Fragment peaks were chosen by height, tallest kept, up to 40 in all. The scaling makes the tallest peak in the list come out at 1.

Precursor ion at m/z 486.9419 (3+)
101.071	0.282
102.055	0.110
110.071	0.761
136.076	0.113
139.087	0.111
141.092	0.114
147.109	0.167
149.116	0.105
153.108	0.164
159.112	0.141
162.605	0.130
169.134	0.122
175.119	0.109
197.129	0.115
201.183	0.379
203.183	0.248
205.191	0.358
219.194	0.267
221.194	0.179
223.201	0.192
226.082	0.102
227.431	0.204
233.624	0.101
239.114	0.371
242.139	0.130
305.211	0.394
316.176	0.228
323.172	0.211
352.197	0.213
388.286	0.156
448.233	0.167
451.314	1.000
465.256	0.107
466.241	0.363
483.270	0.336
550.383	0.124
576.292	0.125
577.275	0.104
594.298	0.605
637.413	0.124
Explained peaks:
451.314  y1
550.383  y2
637.413  y3
239.114  b2
352.197  b3
466.241  b4
233.624  b4 2+
594.298  b5
448.233  b4-H2O
576.292  b5-H2O
577.275  b5-NH3
101.071  Imm-Q
110.071  Imm-H
305.211  tag ion
Best match: HTLNQIDSVK[iTRAQ8plex]
Confidence in the match: 0.99
Modifications: an iTRAQ 8-plex tag on K10; Molecular formula: C56[13C]7H107N18[15N]O20; Monoisotopic mass: 1457.8145 Da; Mass error: -7.3 ppm; Bond coverage: 7 of 9; Order not shown by the fragments: H1-T2, I6-D7

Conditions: The sample under study is from Capra hircus. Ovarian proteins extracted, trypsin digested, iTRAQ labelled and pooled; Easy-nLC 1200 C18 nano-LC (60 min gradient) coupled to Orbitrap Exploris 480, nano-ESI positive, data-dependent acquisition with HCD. Recorded for this sample: strain: Anhui white goat; material: ovary; itraq mix: prepubertal and pubertal ovaries. The digest was prepared with trypsin.